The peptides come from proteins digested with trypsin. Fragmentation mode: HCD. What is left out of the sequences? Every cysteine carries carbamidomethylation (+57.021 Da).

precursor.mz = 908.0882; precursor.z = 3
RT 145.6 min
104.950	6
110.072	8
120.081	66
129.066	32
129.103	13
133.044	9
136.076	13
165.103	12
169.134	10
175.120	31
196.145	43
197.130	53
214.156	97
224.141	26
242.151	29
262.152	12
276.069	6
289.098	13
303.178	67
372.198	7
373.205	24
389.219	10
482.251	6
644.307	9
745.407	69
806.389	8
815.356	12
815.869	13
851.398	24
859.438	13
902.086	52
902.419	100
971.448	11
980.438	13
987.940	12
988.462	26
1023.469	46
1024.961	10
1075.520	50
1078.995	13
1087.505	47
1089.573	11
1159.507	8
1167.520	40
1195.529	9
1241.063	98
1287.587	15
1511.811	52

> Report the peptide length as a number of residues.
22 amino acid residues.

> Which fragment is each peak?
y1 +R 175.12, y2 +S 262.15, y6 745.41, y6^2 373.21, y7 +N 859.44, y9 +SE 1075.52, y11 +PD 1287.59, y11^2 644.31, y14^2 +REE 851.40, y16^2 +CL 987.94, y17^2 +A 1023.47, y18^2 +Q 1087.51, y19^2 +C 1167.52, y20^2 +F 1241.06, b2 +QI 242.15, b3 +F 389.22, y8-NH3 971.45, y18-NH3^2 1079.00, b2-H2O 224.14, b3-NH3 372.20, b13-H2O^2 815.36, b13-NH3^2 815.87, b16-H2O^2 980.44, a2 214.16, precursor-H2O^3 902.09, precursor-NH3^3 902.42, internal CQ 289.10, F immonium 120.08, C(cam) immonium 133.04

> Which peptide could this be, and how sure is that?
QIFCQACLREEPDSENPCLISR (confidence 99%)

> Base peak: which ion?
Identity of m/z 902.419: precursor-NH3^3 - the whole peptide after loss of ammonia.